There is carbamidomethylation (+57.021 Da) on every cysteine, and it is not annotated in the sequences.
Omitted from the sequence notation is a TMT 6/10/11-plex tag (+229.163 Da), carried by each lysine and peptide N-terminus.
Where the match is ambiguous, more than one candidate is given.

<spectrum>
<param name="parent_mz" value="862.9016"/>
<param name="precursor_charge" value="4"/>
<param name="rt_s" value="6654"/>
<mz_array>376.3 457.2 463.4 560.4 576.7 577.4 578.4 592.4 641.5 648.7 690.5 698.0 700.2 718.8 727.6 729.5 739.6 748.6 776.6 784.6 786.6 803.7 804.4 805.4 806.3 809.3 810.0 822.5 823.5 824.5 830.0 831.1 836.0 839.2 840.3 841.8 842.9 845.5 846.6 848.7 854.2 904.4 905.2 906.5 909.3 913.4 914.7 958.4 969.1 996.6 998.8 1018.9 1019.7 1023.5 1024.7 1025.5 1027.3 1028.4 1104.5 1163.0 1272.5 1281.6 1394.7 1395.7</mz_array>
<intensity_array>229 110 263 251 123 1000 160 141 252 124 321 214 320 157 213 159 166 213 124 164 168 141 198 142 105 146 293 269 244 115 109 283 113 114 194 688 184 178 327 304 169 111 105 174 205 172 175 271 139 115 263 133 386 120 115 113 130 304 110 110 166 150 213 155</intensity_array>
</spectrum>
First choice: GESAS[Phospho]PANEEITEEQNGTANGFSEINSK - moderate; or GES[Phospho]ASPANEEITEEQNGTANGFSEINSK - very weak
The fragments leave the site open.
Precursor neutral mass: 3447.577 Da
Explained peaks for the leading candidate:
376.3	y1+
463.4	y2+
560.4	y3-NH3+
577.4	y3+
578.4	y3+ isotope
690.5	y4+
727.6	y12++
784.6	y13++
848.7	y14++
906.5	y6+
998.8	b16++
1023.5	b8+
1028.4	y17++ or b18-H3PO4++
1281.6	b10+
1394.7	b11+
1395.7	b11+ isotope

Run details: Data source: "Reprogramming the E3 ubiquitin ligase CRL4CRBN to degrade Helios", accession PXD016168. This sample is of Homo sapiens origin. Recorded for this sample: run type: fraction series; strain: Jurkat; material: cells; health: T-cell acute lymphoblastic leukemia cell line; time: 4 hours; tmt channels: vehicle (DMSO) x3, ALV1 1 µM, ALV2 1 µM; fraction: 21. Enzyme used for proteolysis: trypsin. Precursors were fragmented using CID; instrument: Orbitrap Fusion Lumos. MS2 resolution: low (0.5 m/z tolerance).